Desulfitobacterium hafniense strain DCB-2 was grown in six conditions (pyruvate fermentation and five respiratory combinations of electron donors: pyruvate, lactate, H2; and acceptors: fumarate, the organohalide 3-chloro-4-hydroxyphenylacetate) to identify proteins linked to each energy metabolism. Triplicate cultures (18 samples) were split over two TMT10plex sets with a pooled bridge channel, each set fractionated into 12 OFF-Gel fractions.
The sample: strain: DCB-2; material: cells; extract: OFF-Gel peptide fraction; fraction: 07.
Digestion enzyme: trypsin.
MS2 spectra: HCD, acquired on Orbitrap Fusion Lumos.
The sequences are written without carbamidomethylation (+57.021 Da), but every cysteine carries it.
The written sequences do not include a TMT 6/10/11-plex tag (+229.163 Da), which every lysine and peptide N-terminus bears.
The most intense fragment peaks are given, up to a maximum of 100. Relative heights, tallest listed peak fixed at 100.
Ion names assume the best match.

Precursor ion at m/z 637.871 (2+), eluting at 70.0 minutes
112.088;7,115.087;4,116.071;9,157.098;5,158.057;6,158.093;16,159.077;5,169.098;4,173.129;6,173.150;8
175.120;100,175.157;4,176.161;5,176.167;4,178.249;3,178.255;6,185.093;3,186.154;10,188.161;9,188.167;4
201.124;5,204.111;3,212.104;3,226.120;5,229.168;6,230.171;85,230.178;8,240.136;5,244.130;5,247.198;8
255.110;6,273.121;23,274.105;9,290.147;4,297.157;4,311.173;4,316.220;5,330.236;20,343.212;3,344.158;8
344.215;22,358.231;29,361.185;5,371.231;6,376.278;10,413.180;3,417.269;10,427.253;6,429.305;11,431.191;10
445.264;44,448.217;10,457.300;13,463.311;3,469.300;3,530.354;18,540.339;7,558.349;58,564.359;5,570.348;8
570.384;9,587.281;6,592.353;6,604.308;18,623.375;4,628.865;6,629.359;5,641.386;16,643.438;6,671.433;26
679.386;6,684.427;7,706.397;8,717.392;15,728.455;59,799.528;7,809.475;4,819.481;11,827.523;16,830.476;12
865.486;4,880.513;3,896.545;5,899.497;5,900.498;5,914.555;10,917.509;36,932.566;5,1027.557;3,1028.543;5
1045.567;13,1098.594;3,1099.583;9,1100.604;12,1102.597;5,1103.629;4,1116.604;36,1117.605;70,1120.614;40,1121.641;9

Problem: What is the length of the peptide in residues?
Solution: 10 residues long.

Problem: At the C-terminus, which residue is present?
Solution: Arginine (R)

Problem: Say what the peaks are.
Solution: y1 +R 175.12; y2 +D 290.15; y3 +A 361.19; y4 +S 448.22; y6 +GV 604.31; y7 +I 717.39; y8 +L 830.48; y9 +S 917.51; b1 +Q 358.23; b2 +S 445.26; b3 +L 558.35; b4 +I 671.43; b5 +G 728.46; b6 +V 827.52; b7 +S 914.56; y1-NH3 158.09; y2-NH3 273.12; y3-NH3 344.16; y4-NH3 431.19; y6-NH3 587.28; y9-H2O 899.50; b2-H2O 427.25; b3-H2O 540.34; b7-H2O 896.55; a1 330.24; a2 417.27; a3 530.35; a4 643.44; a6 799.53; precursor-H2O²⁺ 628.87; precursor-NH3²⁺ 629.36; int(GV) 157.10; int(SA) 159.08; int(SL-CO) 173.13; int(SL) 201.12; int(GVS-H2O) 226.12; int(GVS) 244.13; int(SAD) 274.11; int(SLIG) 371.23; immonium R-NH3 112.09; whole tag 230.17; y9-H2O isotope 900.50

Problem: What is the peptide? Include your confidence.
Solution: QSLIGVSADR
Estimated probability: 99%
Also possible: none found

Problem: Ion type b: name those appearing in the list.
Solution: b1, b2, b3, b4, b5, b6 and b7.

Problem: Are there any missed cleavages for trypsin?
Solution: Zero missed sites.

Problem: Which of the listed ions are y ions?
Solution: y1, y2, y3, y4, y6, y7, y8 and y9.

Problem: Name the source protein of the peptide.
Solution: L-lactate permease (Dhaf_3391, B8G2Q9), residues 93 to 102.